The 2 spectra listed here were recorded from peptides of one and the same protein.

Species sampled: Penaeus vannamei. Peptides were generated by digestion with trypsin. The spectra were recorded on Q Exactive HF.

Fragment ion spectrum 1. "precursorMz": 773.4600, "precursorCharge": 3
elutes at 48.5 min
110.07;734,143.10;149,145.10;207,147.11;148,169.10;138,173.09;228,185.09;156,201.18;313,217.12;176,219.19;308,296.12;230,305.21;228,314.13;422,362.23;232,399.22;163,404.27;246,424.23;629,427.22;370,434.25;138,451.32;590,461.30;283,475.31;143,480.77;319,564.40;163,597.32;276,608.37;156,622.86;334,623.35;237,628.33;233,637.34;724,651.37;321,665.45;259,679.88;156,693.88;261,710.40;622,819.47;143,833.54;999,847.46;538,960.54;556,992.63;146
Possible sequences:
- [+304.2054]-EYLHLPSEIVPATLK[+304.2054], 0.99
Fragment matches:
110.07;734 <imm(H)>,143.10;149 <?>,145.10;207 <?>,147.11;148 <?>,169.10;138 <internal PA>,173.09;228 <internal AT>,185.09;156 <internal PS>,201.18;313 <?>,217.12;176 <?>,219.19;308 <?>,296.12;230 <internal PSE-H2O>,305.21;228 <?>,314.13;422 <internal PSE>,362.23;232 <?>,399.22;163 <?>,404.27;246 <?>,424.23;629 <b4++>,427.22;370 <internal LPSE>,434.25;138 <b1+>,451.32;590 <y1+>,461.30;283 <?>,475.31;143 <?>,480.77;319 <b5++>,564.40;163 <y2+>,597.32;276 <?>,608.37;156 <?>,622.86;334 <?>,623.35;237 <?>,628.33;233 <b8-H2O++>,637.34;724 <b8++>,651.37;321 <?>,665.45;259 <y3+>,679.88;156 <?>,693.88;261 <b9++>,710.40;622 <b3+>,819.47;143 <a4+>,833.54;999 <y5+>,847.46;538 <b4+>,960.54;556 <b5+>,992.63;146 <?>

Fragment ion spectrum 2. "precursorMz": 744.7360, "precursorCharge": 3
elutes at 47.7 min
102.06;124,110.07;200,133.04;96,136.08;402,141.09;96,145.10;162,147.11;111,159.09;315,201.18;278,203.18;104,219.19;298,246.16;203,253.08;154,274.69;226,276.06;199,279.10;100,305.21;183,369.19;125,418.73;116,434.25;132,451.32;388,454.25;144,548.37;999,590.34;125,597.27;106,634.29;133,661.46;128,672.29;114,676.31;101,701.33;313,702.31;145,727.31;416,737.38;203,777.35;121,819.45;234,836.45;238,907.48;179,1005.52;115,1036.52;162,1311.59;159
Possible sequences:
- [+304.2054]-EGVM[+15.9949]VAEC[+57.0215]DLFLPK[+304.2054], 0.99
Fragment matches:
102.06;124 <imm(E)>,110.07;200 <?>,133.04;96 <imm(C(cam))>,136.08;402 <?>,141.09;96 <?>,145.10;162 <?>,147.11;111 <?>,159.09;315 <?>,201.18;278 <?>,203.18;104 <?>,219.19;298 <?>,246.16;203 <?>,253.08;154 <?>,274.69;226 <y2++>,276.06;199 <?>,279.10;100 <?>,305.21;183 <?>,369.19;125 <?>,418.73;116 <?>,434.25;132 <b1+>,451.32;388 <y1+>,454.25;144 <?>,548.37;999 <y2+>,590.34;125 <b3+>,597.27;106 <?>,634.29;133 <?>,661.46;128 <y3+>,672.29;114 <?>,676.31;101 <?>,701.33;313 <?>,702.31;145 <?>,727.31;416 <?>,737.38;203 <b4+>,777.35;121 <?>,819.45;234 <?>,836.45;238 <b5+>,907.48;179 <b6+>,1005.52;115 <?>,1036.52;162 <b7+>,1311.59;159 <b9+>

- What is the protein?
  S10e ribosomal protein (C7M84_000356, A0A423TWT2).

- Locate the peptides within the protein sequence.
  EGVMVAECDLFLPK (18-31), EYLHLPSEIVPATLK (80-94).

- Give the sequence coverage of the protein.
  A total of 29 of 155 residues (19%).